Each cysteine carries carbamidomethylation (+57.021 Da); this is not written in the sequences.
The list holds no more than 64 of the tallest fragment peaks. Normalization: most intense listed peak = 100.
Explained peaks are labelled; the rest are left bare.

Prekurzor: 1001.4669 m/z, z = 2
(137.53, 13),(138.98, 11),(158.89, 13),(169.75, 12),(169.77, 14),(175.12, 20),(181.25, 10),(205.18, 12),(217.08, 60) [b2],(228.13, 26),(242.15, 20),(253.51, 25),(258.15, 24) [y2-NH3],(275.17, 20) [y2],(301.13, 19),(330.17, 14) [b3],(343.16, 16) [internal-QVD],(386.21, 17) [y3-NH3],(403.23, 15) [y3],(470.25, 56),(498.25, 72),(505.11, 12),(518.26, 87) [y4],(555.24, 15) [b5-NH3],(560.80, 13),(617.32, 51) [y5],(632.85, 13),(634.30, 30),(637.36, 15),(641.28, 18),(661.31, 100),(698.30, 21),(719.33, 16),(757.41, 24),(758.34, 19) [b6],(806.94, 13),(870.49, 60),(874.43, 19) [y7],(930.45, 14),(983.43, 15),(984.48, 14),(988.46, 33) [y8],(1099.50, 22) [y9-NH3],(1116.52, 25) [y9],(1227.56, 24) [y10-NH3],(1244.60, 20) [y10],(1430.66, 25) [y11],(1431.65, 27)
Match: SELQNWQQNEQVDQQK
Match probability: 99%
Modifications: none
Molecular formula: C83H128N26O32
Calculated monoisotopic mass: 2000.9188 Da
Explained intensity: 41%
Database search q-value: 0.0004
Source protein: Doublecortin domain-containing protein (NEMVEDRAFT_v1g94939, A7RVP9)
Protein positions: 104-119
Observed mass: 2000.919 Da
Order not fixed by the main ion series: S1-E2, Q4-N5, E10-Q11, Q15-K16

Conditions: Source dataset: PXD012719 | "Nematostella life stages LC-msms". Origin (species): Nematostella vectensis. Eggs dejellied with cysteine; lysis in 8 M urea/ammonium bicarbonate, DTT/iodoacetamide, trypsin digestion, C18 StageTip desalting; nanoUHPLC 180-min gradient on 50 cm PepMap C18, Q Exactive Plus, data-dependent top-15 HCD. Enzymatic digestion was performed using trypsin. Fragment m/z values are singly charged equivalents where a charge could be assigned, and as recorded otherwise.